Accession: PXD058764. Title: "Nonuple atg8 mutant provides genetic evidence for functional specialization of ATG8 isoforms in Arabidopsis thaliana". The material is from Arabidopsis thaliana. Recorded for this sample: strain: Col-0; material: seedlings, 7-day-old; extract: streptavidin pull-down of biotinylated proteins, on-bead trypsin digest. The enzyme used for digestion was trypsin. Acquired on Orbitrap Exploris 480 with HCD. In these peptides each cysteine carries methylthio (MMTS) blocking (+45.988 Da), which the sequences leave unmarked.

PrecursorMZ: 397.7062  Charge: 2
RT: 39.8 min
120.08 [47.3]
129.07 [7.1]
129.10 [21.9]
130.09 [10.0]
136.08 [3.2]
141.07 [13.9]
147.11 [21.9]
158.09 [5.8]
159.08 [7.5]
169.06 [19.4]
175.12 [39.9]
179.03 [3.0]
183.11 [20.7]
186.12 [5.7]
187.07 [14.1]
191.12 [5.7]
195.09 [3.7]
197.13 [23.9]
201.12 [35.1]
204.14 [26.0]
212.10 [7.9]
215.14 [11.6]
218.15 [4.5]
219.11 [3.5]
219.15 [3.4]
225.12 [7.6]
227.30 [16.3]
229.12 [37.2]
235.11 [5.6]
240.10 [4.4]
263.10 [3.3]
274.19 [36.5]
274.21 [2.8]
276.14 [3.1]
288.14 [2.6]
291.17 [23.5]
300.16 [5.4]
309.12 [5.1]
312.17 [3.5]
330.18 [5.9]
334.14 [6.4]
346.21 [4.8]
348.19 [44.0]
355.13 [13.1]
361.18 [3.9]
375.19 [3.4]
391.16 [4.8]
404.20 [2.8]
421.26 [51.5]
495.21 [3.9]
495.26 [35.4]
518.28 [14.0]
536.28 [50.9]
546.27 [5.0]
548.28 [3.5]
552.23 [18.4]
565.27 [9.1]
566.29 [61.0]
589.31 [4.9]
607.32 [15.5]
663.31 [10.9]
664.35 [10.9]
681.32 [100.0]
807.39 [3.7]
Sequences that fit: {"IDAFGSGK": 0.99}
Chemical formula: C35H55N9O12
Calculated mass: 793.3970 Da
Error: +1.0 ppm
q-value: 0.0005
What each peak is:
147.11 → y(1) +K
204.14 → y(2) +G
291.17 → y(3) +S
348.19 → y(4) +G
495.26 → y(5) +F
566.29 → y(6) +A
681.32 → y(7) +D
229.12 → b(2) +ID
300.16 → b(3) +A
129.10 → y(1)-H2O
130.09 → y(1)-NH3
186.12 → y(2)-H2O
330.18 → y(4)-H2O
548.28 → y(6)-H2O
663.31 → y(7)-H2O
201.12 → a(2)
159.08 → internal DA-CO
187.07 → internal DA
191.12 → internal AF-CO
219.11 → internal AF
276.14 → internal AFG
334.14 → internal DAF
391.16 → internal DAFG
120.08 → immonium F